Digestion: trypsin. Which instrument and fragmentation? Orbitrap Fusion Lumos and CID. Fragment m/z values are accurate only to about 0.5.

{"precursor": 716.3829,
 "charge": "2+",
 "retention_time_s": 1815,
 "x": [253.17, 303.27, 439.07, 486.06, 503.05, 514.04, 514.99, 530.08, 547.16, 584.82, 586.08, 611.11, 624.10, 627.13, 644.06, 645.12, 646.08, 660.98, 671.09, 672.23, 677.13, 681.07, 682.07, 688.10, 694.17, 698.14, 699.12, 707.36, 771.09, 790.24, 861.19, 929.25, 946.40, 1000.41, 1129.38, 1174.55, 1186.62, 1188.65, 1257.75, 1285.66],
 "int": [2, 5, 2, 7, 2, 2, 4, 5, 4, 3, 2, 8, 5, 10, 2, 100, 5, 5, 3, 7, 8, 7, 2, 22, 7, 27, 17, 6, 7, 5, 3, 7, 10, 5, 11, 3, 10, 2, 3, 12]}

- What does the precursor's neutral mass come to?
  In daltons, 1430.751, from (m/z − 1.00728) × 2.

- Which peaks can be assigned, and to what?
  303.27,y3 +GVK
503.05,y5 +AE
946.40,y9
1174.55,y11 +VE
672.23,b5
1000.41,b9
1129.38,b10 +E
1186.62,b11 +G
1285.66,b12 +V
707.36,precursor-H2O(2+)

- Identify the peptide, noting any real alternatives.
  TRVEWVSAAEGVK (confidence 99%)

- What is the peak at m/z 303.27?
  At m/z 303.27: y3, corresponding to the last 3 residues (GVK), charge 1+.